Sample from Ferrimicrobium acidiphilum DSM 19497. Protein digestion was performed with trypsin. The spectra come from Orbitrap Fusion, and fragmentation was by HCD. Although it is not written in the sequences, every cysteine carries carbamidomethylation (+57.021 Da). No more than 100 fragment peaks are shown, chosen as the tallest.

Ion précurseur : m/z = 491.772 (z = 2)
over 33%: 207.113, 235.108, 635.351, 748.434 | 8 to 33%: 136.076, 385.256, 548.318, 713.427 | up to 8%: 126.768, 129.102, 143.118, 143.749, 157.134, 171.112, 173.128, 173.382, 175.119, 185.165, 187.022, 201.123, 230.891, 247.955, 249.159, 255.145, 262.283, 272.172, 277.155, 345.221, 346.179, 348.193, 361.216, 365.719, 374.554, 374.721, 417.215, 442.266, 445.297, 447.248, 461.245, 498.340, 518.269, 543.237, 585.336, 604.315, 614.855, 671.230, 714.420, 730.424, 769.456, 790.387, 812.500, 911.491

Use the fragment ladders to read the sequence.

Taking the precursor at m/z 491.772 with its charge of 2+, we get a neutral mass of 981.529 Da.

y series, reading in from the C-terminus, initial value water plus a proton (19.018):
y1 175.119: +156.101 = R
y2 272.172: +97.053 = P
y3 385.256: +113.084 = L/I
y4 548.318: +163.062 = Y
y5 635.351: +87.033 = S
y6 748.434: +113.083 = L/I
y7 911.491: +163.057 = Y
From the final y ion to the full peptide (MH+): 71.05 = A

Reading from the N-terminal end, the b series starts at a proton (1.007):
b2 235.108: +234.101 = perhaps A + Y, or F + S, or H + P (order unknown)
b3 348.193: +113.085 = L/I

The matched peptide is AYLSYLPR, calculated mass 981.528 Da. The mass differences alone cannot distinguish L from I.

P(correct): 99%
Annotation: immonium Y at 136.076, int LS-CO at 173.128, y1+ at 175.119, int LS at 201.123, a2+ at 207.113, b2+ at 235.108, int YL-CO at 249.159, y2-NH3+ at 255.145, y2+ at 272.172, int YL at 277.155, b3+ at 348.193, y6-H2O++ at 365.719, y6++ at 374.721, y3+ at 385.256, b4-H2O+ at 417.215, y7-H2O++ at 447.248, y4+ at 548.318, y5+ at 635.351, y6-H2O+ at 730.424, y6+ at 748.434, y7+ at 911.491